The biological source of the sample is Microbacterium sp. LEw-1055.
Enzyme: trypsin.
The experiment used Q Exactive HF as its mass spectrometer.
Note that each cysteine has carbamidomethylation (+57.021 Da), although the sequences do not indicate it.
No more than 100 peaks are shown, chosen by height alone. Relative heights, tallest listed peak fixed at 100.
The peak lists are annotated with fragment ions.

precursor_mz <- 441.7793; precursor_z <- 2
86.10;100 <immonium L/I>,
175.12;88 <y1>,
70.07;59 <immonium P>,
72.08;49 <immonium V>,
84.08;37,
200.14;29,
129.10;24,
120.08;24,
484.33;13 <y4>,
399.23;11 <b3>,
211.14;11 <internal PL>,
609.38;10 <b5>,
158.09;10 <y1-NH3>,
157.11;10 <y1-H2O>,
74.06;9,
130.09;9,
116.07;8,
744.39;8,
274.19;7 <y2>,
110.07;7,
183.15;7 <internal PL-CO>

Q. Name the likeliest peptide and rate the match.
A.
* RLEPLVR (highly likely)

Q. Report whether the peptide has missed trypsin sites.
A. The chain stayed uncut after R1, which makes 1.

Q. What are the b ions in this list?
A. b3 and b5.

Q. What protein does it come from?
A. 4-hydroxy-tetrahydrodipicolinate synthase (dapA, A0ACD4B237, Microbacterium maritypicum), residues 239 to 245.